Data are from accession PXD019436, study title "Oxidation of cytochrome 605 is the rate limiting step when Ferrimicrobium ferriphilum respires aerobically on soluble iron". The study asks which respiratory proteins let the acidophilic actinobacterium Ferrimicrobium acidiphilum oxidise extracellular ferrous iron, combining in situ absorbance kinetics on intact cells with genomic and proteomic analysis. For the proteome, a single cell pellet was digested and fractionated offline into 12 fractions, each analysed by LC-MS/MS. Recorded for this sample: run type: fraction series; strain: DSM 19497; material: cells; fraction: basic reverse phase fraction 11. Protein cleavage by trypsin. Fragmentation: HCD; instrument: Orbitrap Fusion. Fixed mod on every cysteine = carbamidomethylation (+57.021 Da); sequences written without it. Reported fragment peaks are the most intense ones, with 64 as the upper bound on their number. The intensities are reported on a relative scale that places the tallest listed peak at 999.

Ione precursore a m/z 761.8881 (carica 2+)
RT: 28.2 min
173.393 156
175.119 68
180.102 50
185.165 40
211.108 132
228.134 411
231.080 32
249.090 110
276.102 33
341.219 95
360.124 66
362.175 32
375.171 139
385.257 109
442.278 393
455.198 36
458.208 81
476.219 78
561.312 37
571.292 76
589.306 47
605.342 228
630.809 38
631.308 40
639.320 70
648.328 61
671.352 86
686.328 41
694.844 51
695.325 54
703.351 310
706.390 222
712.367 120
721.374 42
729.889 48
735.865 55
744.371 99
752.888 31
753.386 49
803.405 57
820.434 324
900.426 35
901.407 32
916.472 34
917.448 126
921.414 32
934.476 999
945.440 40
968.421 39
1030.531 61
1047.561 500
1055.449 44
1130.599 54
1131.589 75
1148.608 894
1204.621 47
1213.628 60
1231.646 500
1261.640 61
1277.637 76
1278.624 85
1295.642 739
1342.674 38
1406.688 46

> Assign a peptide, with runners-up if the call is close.
* VQM[Oxidation]TLNNTYGPLR, probability 0.99

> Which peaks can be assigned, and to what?
y(8) at 934.476; y(10) at 1148.608; y(11) at 1295.642; y(9) at 1047.561; y(11)-CH4SO at 1231.646; b(2) at 228.134; y(4) at 442.278; y(7) at 820.434; b(6) at 703.351; y(5) at 605.342; y(6) at 706.390; b(3) at 375.171; b(2)-NH3 at 211.108; y(8)-NH3 at 917.448; internal M[Oxidation]T at 249.090; y(3) at 385.257; y(11)-NH3 at 1278.624; b(4)-H2O at 458.208; b(4) at 476.219; y(11)-H2O at 1277.637; b(5)-H2O at 571.292; y(10)-NH3 at 1131.589; y(11)-H2O++ at 639.320; y(1) at 175.119; y(9)-NH3 at 1030.531; y(11)++ at 648.328; y(7)-NH3 at 803.405; y(10)-H2O at 1130.599; b(7)-CH4SO at 753.386; precursor-CH4SO++ at 729.889; b(5) at 589.306; y(12)-NH3 at 1406.688; a(5) at 561.312; b(8)-H2O at 900.426; y(8)-H2O at 916.472; internal QM[Oxidation] at 276.102; internal M[Oxidation]TL at 362.175; internal M[Oxidation]T-H2O at 231.080; b(8)-NH3 at 901.407; precursor-H2O++ at 752.888

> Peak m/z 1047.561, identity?
It is y(9) at m/z 1047.561: the last 9 residues (LNNTYGPLR), charge 1+.

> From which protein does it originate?
Heme-binding protein A (hbpA, A0A0D8FTQ9), residues 282 to 294.

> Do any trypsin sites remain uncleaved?
It has none.

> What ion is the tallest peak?
Ion y(8) is the peak at m/z 934.476: the last 8 residues (NNTYGPLR), charge 1+.